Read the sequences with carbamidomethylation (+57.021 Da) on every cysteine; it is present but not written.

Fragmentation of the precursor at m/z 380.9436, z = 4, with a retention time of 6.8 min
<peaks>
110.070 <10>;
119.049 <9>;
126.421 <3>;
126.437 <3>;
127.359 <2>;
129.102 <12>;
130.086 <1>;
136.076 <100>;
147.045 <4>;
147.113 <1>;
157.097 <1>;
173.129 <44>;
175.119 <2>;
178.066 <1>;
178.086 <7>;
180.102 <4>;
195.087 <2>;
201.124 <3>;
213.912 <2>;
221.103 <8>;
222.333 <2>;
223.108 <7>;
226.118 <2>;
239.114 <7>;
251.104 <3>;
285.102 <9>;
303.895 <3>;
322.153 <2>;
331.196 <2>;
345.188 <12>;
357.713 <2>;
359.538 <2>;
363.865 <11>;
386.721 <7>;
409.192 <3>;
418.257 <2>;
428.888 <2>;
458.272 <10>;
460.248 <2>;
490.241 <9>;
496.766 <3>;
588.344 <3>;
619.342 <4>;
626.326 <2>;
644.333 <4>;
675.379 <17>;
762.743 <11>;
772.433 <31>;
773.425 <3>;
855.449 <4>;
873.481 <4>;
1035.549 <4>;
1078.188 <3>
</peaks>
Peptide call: YSIM(ox)HTPSTRPSK (0.99)
PTMs: oxidation on M4
Elemental formula: C65H105N19O21S
Error: -0.0 ppm
Cleavages seen: 7 of 12
From protein: Acetyl-CoA hydrolase (SMACR_09176, A0A8S8ZFY2)
Protein's organism: Sordaria macrospora
Observed mass: 1519.745 Da
Order not fixed by the main ion series: Y1-S2, I3-H5, T9-R10, P11-S12
Identified fragments: 147.113 (y1+), 331.196 (y3+), 588.344 (y5+), 675.379 (y6+), 772.433 (y7+), 386.721 (y7++), 873.481 (y8+), 251.104 (b2+), 129.102 (y1-H2O+), 130.086 (y1-NH3+), 157.097 (y3-H2O++), 496.766 (y9-H2O++), 223.108 (a2+), 173.129 (internal SI-CO), 201.124 (internal SI), 221.103 (internal HT-H2O), 239.114 (internal HT), 285.102 (internal M(ox)H), 345.188 (internal STR), 626.326 (internal PSTRPS), 110.070 (H immonium), 136.076 (Y immonium)

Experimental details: Origin (species): Sordaria macrospora. Sample details: strain: R19027 (wild type); genotype: wild type; genome: PRJNA391581; material: mycelium; time: 7 days; medium: BMM liquid medium; method: trypsin digestion, pH 8. The proteins had been digested by trypsin.